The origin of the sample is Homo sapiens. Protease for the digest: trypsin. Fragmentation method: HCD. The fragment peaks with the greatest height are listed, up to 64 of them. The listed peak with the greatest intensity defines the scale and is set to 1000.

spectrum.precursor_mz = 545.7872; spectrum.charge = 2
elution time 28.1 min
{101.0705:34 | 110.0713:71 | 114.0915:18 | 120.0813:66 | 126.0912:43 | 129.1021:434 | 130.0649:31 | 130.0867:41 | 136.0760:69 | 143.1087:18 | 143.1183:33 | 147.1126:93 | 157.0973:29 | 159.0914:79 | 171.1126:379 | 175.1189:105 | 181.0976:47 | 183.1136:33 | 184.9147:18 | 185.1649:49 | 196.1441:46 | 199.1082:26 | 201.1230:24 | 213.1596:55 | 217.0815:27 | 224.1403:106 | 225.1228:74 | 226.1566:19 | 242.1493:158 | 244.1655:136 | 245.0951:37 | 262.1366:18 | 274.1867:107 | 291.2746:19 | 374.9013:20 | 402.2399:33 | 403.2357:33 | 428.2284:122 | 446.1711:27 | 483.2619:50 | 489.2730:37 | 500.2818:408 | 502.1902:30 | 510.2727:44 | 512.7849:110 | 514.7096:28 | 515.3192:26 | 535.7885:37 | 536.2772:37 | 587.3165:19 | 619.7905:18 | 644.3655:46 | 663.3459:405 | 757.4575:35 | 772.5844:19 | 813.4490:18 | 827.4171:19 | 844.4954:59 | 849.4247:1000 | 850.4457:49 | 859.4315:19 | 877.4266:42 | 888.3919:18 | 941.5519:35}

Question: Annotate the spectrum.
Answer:
mz,ion
136.08,immonium Y
159.09,immonium W
175.12,y1
224.14,b2-H2O
225.12,b2-NH3
242.15,b2
274.19,y2
428.23,b3
500.28,y4
663.35,y5
849.42,y6

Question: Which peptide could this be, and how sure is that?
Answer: [+42.0106]-AKWYPEVR (secure, 98%)

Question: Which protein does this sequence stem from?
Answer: Ras-related C3 botulinum toxin substrate 1 (RAC1, P63000), residues 95 to 102 (not unique: other genes encoding it, 1).

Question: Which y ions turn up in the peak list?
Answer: y1, y2, y4, y5 and y6.

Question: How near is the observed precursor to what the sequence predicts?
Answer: The calculated m/z is 545.7876, so the error is -0.8 ppm.